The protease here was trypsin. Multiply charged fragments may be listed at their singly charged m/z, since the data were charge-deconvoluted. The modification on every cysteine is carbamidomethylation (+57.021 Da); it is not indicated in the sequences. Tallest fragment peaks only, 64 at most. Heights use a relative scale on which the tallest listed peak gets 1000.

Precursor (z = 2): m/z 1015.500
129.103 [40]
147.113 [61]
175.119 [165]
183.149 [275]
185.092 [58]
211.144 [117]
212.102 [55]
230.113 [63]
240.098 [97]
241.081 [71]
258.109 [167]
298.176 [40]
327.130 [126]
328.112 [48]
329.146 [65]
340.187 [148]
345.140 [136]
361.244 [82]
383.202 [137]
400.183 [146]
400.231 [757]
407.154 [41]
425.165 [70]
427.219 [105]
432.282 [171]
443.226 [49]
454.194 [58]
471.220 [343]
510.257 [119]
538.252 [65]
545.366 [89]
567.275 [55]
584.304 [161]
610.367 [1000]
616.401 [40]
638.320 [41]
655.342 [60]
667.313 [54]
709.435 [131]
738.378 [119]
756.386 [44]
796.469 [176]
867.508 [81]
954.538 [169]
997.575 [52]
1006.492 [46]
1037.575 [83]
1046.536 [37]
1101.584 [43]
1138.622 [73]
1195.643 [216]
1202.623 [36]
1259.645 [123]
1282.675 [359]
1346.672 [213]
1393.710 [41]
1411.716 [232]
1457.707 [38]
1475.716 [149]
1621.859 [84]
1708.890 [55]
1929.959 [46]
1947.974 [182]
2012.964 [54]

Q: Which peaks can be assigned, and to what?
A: 175.119: y1 +R | 400.231: y3 +PQ | 610.367: y5 +PI | 709.435: y6 +V | 796.469: y7 +S | 867.508: y8 +A | 954.538: y9 +S | 1202.623: y11 +TM(+15.99) | 1259.645: y12 +G | 1346.672: y13 +S | 1475.716: y14 +E | 258.109: b2 +QE | 345.140: b3 +S | 383.202: y3-17 | 1037.575: y10-64 | 1138.622: y11-64 | 1195.643: y12-64 | 1282.675: y13-64 | 1411.716: y14-64 | 1457.707: y14-18 | 1621.859: y16-64 | 1708.890: y17-64 | 240.098: b2-18 | 241.081: b2-17 | 327.130: b3-18 | 328.112: b3-17 | 425.165: b4-17 | 538.252: b5-17 | 230.113: a2 | 1006.492: prec-18^2 | 183.149: internal PI-28 | 185.092: internal SP | 211.144: internal PI | 298.176: internal SPI | 340.187: internal PIE | 427.219: internal ESPI

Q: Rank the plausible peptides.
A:
1. QESPIESGTM(+15.99)SASVPIPQR 0.99

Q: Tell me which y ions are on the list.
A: y1, y3, y5, y6, y7, y8, y9, y11, y12, y13 and y14.

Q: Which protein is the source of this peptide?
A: SFRICE_001662 (SFRICE_001662, A0A2H1VJ76, Spodoptera frugiperda), residues 20 to 38; it is shared, with other genes numbering 1.